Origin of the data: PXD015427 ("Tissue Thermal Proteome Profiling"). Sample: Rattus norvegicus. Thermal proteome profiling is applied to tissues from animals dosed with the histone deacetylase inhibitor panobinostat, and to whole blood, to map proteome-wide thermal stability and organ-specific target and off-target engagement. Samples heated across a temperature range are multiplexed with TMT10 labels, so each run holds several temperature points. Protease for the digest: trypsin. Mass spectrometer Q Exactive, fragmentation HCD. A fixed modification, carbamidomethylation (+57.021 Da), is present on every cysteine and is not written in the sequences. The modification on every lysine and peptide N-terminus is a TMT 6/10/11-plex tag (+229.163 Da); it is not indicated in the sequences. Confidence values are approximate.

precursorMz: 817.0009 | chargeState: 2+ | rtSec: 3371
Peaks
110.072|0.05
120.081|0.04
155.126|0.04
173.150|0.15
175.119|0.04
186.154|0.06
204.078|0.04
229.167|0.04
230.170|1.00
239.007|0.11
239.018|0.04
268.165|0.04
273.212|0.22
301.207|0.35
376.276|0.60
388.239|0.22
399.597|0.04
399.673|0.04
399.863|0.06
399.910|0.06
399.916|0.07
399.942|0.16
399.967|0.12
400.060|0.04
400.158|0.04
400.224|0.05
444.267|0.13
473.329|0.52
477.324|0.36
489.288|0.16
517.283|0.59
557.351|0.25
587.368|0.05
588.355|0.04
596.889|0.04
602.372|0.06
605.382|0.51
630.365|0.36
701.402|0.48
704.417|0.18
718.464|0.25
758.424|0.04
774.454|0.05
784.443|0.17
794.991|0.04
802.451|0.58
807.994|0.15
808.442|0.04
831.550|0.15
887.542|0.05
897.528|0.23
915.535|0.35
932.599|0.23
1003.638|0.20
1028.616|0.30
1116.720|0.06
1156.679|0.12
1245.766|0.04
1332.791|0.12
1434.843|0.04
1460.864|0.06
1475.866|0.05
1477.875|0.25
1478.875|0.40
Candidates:
  ASELATLIQTK (near certain, 99%)
Error: +0.5 ppm
Explained intensity: 70%
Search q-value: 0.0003
Identified fragments: intact tag at 230.170; y1 at 376.276; b3 at 517.283; b6 at 802.451; y3 at 605.382; b5 at 701.402; y2 at 477.324; b4 at 630.365; b7 at 915.535; b1 at 301.207; b8 at 1028.616; y4 at 718.464; y6 at 932.599; b7-H2O at 897.528; b2 at 388.239; a1 at 273.212; y7 at 1003.638; b6-H2O at 784.443; a3 at 489.288; y5 at 831.550; p-H2O++ at 807.994; b9 at 1156.679; y10 at 1332.791; a4 at 602.372; y8 at 1116.720; a7 at 887.542; a6 at 774.454; y3-H2O at 587.368; y9 at 1245.766; y3-NH3 at 588.355